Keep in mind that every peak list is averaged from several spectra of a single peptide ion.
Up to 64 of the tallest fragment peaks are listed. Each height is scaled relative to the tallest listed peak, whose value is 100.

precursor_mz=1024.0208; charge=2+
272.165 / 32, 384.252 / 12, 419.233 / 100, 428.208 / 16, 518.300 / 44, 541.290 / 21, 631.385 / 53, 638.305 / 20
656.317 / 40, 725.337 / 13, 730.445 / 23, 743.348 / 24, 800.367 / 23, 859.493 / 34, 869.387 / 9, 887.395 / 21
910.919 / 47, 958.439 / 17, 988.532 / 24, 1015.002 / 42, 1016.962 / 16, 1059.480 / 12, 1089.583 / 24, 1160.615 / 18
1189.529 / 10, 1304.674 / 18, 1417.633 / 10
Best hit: LLGGAEDSGSATEEVIVFPR
Probability: 99%
Elemental formula: C89H143N23O32 | Calculated mass: 2046.0269 Da | Backbone bonds with an ion: 14 of 19 | Order not fixed by the main ion series: G3-E6, P19-R20
Fragment ions: 272.165 -> y2+; 419.233 -> y3+; 518.300 -> y4+; 541.290 -> b6+; 631.385 -> y5+; 638.305 -> b7-H2O+; 656.317 -> b7+; 725.337 -> b8-H2O+; 730.445 -> y6+; 743.348 -> b8+; 800.367 -> b9+; 859.493 -> y7+; 869.387 -> b10-H2O+; 887.395 -> b10+; 910.919 -> y18++; 958.439 -> b11+; 988.532 -> y8+; 1015.002 -> p-H2O++; 1059.480 -> b12+; 1089.583 -> y9+; 1160.615 -> y10+; 1304.674 -> y12+

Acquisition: Sample: Zea mays. Frag. method: CID.